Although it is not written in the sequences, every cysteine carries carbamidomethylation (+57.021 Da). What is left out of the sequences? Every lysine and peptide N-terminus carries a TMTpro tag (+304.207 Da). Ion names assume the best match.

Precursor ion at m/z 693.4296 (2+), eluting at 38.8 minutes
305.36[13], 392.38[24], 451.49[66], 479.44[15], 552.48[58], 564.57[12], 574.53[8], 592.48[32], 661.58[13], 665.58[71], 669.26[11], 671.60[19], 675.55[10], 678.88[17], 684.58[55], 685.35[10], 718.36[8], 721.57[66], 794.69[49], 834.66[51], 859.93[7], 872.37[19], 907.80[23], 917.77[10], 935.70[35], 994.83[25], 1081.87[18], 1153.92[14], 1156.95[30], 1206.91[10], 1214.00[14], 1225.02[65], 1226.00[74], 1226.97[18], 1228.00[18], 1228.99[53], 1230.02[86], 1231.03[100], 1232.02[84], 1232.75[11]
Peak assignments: 451.49 -> y1 +K, 552.48 -> y2 +T, 665.58 -> y3 +L, 794.69 -> y4 +E, 907.80 -> y5 +I, 994.83 -> y6 +S, 392.38 -> b1 +S, 479.44 -> b2 +S, 592.48 -> b3 +I, 721.57 -> b4 +E, 834.66 -> b5 +L, 935.70 -> b6 +T, 574.53 -> b3-H2O, 917.77 -> b6-H2O, 564.57 -> a3, 684.58 -> parent-H2O 2+
Assignment: SSIELTK - 99%
PTMs: only the fixed ones; Molecular formula: C49[13C]14H110N10[15N]4O19; Monoisotopic mass: 1384.8423 Da; Mass error: +1.7 ppm; Intensity explained: 45%; Bonds covered: 6 of 6; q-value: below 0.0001; Protein: Engulfment and cell motility protein 1 (ELMO1, Q92556); Position in protein: 416-422; Taxon: Homo sapiens; Observed mass: 1384.845 Da; Stretches of unproven order: none

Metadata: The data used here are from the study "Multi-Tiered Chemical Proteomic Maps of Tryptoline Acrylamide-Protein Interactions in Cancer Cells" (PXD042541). The sample originates from Homo sapiens. Recorded for this sample: strain: Ramos; material: cells. Digestion enzyme: trypsin. Fragment ions were generated by CID. Fragment m/z values are accurate only to about 0.5.